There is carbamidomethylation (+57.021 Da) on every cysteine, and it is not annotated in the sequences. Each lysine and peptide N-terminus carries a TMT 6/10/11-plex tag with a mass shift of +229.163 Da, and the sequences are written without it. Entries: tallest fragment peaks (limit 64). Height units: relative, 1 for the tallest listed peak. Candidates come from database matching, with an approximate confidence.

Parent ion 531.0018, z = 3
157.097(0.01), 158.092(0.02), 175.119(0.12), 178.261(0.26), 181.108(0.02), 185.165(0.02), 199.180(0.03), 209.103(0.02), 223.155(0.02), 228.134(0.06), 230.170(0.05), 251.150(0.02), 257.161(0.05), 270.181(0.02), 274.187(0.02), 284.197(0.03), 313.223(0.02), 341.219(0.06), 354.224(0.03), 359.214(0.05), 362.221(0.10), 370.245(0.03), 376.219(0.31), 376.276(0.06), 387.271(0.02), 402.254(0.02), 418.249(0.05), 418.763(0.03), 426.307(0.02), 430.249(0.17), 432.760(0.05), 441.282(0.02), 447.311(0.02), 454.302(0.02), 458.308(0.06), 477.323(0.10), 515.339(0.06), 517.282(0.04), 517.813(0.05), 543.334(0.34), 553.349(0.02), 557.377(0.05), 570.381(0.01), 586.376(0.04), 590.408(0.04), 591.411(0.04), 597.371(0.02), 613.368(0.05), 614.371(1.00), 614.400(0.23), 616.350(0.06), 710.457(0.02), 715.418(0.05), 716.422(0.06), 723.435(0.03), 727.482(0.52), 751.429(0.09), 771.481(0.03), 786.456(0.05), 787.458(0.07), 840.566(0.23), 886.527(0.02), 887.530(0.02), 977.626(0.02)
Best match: EAIAHLLGVALVR
Est. probability: 0.99
Calculated mass: 1589.9820 Da; Bonds covered: 12 of 12; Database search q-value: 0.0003; Protein: Condensin complex subunit 1 (Ncapd2, A0A9J7GFE8); Protein positions: 221-233; Neutral mass: 1589.984 Da; Residues whose order the peaks leave open: none
Interpreted peaks:
- 157.10: int. GV
- 158.09: y1-NH3
- 175.12: y1
- 181.11: int. AH-CO
- 209.10: int. AH
- 223.16: int. HL-CO
- 228.13: int. GVA
- 230.17: intact tag
- 251.15: int. HL
- 257.16: y2-NH3
- 270.18: int. LGV
- 274.19: y2
- 284.20: int. LLG
- 341.22: int. LGVA
- 359.21: b1
- 370.25: y3-NH3
- 376.22: b5 2+
- 387.27: y3
- 402.25: a2
- 430.25: b2
- 432.76: b6 2+
- 441.28: y4-NH3
- 458.31: y4
- 515.34: a3
- 517.81: b8 2+
- 543.33: b3
- 557.38: y5
- 586.38: a4
- 597.37: y6-NH3
- 614.37: b4
- 614.40: y6
- 710.46: y7-NH3
- 723.44: a5
- 727.48: y7
- 751.43: b5
- 840.57: y8
- 977.63: y9
Probably co-isolated: SEAVVAVLLTK, charge 3, m/z 530.01; its peaks: y1 376.28, y2 477.32, b3 517.28, y3 590.41, b4 616.35, b5 715.42, b6 786.46

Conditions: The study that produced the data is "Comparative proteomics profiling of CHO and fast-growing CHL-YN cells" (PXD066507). Sample species: Cricetulus griseus. The study compares the proteomes of antibody-producing Chinese hamster lung (CHL-YN) cells, antibody-producing CHO-K1 cells and Chinese hamster lung tissue. The aim is to find which features of the fast-growing CHL-YN host come from the tissue and which are unique to the cell line. Biological triplicates of each group were TMT10plex-labelled, pooled and fractionated into 24 fractions, so each run holds all groups. Experimental condition: tmt channels: CHO-K1-IgG cells, CHL-YN-IgG cells, lung tissue (triplicates); fraction: 23. The proteins were cleaved with trypsin. The mass spectrometer used was Orbitrap Fusion Lumos, with HCD as the fragmentation method.